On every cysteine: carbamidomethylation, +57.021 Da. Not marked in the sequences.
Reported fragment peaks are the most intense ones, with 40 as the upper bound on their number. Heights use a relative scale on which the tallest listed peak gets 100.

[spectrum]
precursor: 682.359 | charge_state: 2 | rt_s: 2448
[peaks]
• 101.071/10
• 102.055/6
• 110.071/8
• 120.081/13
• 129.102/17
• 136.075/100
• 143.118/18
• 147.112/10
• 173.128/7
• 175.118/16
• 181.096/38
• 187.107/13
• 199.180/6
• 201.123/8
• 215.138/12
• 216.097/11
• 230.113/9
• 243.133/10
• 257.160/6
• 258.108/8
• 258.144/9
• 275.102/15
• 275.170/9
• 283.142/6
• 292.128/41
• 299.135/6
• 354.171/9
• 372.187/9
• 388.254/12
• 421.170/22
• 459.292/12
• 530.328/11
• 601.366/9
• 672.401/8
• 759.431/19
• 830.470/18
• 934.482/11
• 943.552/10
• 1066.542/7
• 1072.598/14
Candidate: YQELASAAAALQK
Assignment confidence: good, 90%
Molecular formula: C60H98N16O20 | Cleavages seen: 11 of 12 | From protein: Haloacid dehalogenase-like hydrolase (PHATRDRAFT_47922, B7G5D1) | Protein positions: 280-292 | Protein's organism: Phaeodactylum tricornutum
Fragment annotation: 101.071 -> immonium Q, 102.055 -> immonium E, 129.102 -> y1-H2O, 136.075 -> immonium Y, 147.112 -> y1, 215.138 -> internal-EL-CO, 230.113 -> internal-ASA, 243.133 -> internal-EL, 257.160 -> y2-H2O, 258.108 -> internal-QE, 258.144 -> y2-NH3, 275.102 -> b2-NH3, 275.170 -> y2, 292.128 -> b2, 388.254 -> y3, 421.170 -> b3, 459.292 -> y4, 530.328 -> y5, 601.366 -> y6, 672.401 -> y7, 759.431 -> y8, 830.470 -> y9, 943.552 -> y10, 1072.598 -> y11

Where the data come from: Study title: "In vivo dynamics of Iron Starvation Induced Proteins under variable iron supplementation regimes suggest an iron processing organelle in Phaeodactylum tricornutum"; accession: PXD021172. This sample is of Phaeodactylum tricornutum origin. Conditions of this sample: material: cells. Proteins were digested with trypsin. Instrument for these spectra: Q Exactive Plus.